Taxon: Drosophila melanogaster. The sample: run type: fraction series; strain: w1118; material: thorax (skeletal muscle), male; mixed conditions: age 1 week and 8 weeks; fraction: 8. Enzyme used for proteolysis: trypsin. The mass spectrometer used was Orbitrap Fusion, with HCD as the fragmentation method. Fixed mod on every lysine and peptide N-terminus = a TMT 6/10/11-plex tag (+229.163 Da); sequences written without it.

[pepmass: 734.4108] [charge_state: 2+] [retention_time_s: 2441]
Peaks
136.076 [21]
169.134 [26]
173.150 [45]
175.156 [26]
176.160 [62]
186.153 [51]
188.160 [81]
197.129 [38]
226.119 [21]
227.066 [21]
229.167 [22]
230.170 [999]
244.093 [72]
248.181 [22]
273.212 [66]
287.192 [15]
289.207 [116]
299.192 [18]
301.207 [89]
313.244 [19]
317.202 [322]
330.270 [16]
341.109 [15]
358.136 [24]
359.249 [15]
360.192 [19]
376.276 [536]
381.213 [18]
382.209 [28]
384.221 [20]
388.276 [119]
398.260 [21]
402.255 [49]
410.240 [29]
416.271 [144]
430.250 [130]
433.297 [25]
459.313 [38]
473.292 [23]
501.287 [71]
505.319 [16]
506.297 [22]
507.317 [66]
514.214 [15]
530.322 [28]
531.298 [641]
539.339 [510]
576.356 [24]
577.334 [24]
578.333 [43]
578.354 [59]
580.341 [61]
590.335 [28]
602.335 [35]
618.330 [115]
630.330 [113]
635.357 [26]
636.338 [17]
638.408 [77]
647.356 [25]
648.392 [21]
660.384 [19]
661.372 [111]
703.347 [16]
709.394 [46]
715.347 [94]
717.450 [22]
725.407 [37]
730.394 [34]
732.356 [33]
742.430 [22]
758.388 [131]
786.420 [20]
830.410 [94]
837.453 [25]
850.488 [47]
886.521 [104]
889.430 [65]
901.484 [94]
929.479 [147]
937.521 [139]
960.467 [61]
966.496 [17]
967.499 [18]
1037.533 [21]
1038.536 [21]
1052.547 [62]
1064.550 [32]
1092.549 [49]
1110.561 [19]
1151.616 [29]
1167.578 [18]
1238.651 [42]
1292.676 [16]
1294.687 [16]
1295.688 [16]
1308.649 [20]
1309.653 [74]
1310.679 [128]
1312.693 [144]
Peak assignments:
230.170	tag ion
531.298	b3
376.276	y1
539.339	y2
317.202	b1
929.479	b7
416.271	b2
937.521	y6
388.276	a2
289.207	a1
618.330	b4
715.347	b5-H2O
830.410	b6
901.484	a7
638.408	y3
1052.547	y7
1092.549	b8
850.488	y5
197.129	internal-PV
725.407	precursor-H2O^2
1064.550	a8
1151.616	y8
590.335	a4
169.134	internal-PV-CO
717.450	y4-H2O
136.076	Y immonium
398.260	b2-H2O
360.192	internal-PVY
359.249	y1-NH3
What it could be: {"SVDSDPVYK": 0.99}
Modified residues: only the fixed ones; Chemical formula: C60[13C]8H108N12[15N]2O21; Bond coverage: 7 of 8; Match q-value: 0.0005; Observed mass: 1466.807 Da; Residues the ladder does not order: D5-P6
Probably mixed in: AEAEQMAMK (2+, m/z 733.89): b2 430.250, b3 501.287, y2 507.317, y3 578.354, b4 630.330, y4 709.394, b5 758.388, y5 837.453, b6 889.430, b7 960.467, y6 966.496, y7 1037.533